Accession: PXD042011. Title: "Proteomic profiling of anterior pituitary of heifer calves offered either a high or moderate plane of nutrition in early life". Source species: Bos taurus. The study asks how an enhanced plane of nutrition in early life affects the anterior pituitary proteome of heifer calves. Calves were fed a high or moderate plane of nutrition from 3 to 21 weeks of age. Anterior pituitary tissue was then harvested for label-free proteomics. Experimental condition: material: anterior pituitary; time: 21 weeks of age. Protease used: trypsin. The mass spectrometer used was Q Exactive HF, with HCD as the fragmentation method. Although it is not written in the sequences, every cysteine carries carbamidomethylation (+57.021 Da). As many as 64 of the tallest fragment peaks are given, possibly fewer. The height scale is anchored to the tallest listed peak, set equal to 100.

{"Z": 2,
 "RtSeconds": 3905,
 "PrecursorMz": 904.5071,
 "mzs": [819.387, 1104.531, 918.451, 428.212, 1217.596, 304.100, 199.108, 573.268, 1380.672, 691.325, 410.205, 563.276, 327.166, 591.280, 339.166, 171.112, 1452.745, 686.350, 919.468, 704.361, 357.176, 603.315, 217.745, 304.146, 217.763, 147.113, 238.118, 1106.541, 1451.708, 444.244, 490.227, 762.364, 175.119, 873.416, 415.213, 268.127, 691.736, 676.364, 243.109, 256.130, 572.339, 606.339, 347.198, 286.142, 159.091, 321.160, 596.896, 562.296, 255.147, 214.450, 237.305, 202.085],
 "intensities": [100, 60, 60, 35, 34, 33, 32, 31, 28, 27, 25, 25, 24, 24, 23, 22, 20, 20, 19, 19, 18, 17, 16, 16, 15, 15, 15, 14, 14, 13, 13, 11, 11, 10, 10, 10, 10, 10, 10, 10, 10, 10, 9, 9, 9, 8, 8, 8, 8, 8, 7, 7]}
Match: NGAIHIFQEIIKPAEK
Assignment confidence: strong, 90%
PTMs: none | Chemical formula: C83H134N22O23 | Error: +0.2 ppm | Matched intensity: 11% | Cleavages seen: 7 of 15 | Order taken from the database: N1-A3, I4-I6, F7-I10, A14-E15
Ions assigned: 339.17: b4-17, 147.11: y1, 1106.54: b10-17, 444.24: y4, 243.11: b3, 572.34: y5, 606.34: b6, 347.20: y3, 562.30: b10^2